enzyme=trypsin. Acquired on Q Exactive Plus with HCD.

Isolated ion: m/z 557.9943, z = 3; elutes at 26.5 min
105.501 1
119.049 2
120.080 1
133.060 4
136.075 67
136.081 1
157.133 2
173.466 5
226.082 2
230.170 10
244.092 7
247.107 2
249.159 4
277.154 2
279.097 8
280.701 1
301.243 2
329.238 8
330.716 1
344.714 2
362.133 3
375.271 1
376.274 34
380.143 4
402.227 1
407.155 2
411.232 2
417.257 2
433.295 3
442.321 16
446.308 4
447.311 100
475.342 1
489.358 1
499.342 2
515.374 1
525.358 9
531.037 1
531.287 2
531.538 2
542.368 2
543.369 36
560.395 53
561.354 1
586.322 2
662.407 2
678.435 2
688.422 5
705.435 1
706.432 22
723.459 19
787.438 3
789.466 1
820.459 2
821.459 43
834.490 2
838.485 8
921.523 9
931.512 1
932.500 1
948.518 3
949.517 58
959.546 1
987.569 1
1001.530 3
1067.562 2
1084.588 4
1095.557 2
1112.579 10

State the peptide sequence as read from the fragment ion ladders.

The precursor is at m/z 557.9943, its charge is 3+, and its neutral mass is 1670.961 Da.

Starting from water plus a proton (19.018), the y series reads from the C-terminus:
y1 376.274: +357.256 = K(+229.16)
y2 447.311: +71.037 = A
y3 560.395: +113.084 = L/I
y4 723.459: +163.064 = Y
Last y ion to whole peptide (MH+): 948.51 = a gap that this step does not resolve

b ions in order from the N-terminus, measured from a proton (1.007):
b1 329.238: +328.231 = V with the terminal +229.16
b2 442.321: +113.083 = L/I
b3 543.369: +101.048 = T
b4 706.432: +163.063 = Y
b5 821.459: +115.027 = D
b6 949.517: +128.058 = Q
b7 1112.579: +163.062 = Y
The last b ion falls 541.38 short of MH+ minus water, which corresponds to a gap that this step does not resolve

Record: peptide (tmt)-VLTYDQYLAK(tmt), matched; mass 1670.965 Da, calculated. The ladders do not distinguish L from I.

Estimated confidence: high
Ion assignments: {"136.075": "imm(Y)", "230.170": "whole tag", "244.092": "internal-DQ", "249.159": "internal-YL-CO", "277.154": "internal-YL", "279.097": "internal-YD", "280.701": "y3++", "301.243": "a1+", "329.238": "b1+", "362.133": "internal-TYD-H2O", "376.274": "y1+", "380.143": "internal-TYD", "407.155": "internal-YDQ", "442.321": "b2+", "447.311": "y2+", "515.374": "a3+", "525.358": "b3-H2O+", "543.369": "b3+", "560.395": "y3+", "678.435": "a4+", "688.422": "b4-H2O+", "706.432": "b4+", "723.459": "y4+", "821.459": "b5+", "834.490": "y5-NH3+", "921.523": "a6+", "931.512": "b6-H2O+", "949.517": "b6+", "1084.588": "a7+", "1095.557": "b7-NH3+", "1112.579": "b7+"}
Probable co-eluting peptide: (tmt)-LSIEDVDLQGK(tmt), charge 3, m/z 558.99; its peaks: y2+ 433.295, y3+ 561.354, b5+ 787.438, y5+ 789.466, b7+ 1001.530